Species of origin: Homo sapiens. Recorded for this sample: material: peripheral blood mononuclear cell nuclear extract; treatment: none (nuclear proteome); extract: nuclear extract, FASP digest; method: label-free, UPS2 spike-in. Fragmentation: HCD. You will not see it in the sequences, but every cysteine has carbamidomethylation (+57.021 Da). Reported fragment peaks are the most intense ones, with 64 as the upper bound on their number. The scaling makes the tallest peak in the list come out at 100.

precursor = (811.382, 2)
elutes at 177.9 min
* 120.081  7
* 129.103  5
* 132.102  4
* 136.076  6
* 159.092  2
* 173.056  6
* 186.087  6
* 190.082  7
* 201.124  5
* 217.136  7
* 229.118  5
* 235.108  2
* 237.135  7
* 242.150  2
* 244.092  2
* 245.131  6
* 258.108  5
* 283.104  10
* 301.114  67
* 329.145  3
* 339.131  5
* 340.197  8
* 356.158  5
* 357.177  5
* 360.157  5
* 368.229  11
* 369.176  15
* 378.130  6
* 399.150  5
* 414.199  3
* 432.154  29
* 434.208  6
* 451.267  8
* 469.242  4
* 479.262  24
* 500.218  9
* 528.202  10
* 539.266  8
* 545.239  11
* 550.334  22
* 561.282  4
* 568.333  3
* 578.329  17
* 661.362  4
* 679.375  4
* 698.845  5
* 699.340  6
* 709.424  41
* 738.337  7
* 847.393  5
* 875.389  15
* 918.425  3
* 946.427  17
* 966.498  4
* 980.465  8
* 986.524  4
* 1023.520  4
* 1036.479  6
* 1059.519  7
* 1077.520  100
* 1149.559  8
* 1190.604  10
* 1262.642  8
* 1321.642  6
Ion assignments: y1 +L = 132.10; y3 +HA = 340.20; y5 +PL = 550.33; y6 +E = 679.38; y9 +GED = 980.47; y10 +P = 1077.52; y10^2+ = 539.27; y11 +L = 1190.60; y12 +M = 1321.64; b2 +DG = 173.06; b3 +Q = 301.11; b4 +M = 432.15; b5 +L = 545.24; y6-18 = 661.36; y10-18 = 1059.52; b3-18 = 283.10; internal-GQ = 186.09; internal-ML-28 = 217.14; internal-ML = 245.13; internal-PGED = 399.15
First choice: DGQMLPGEDEPLHAL (0.99)
Modifications: none
Order not fixed by the main ion series: D1-G2, G7-D9, P11-L12, H13-A14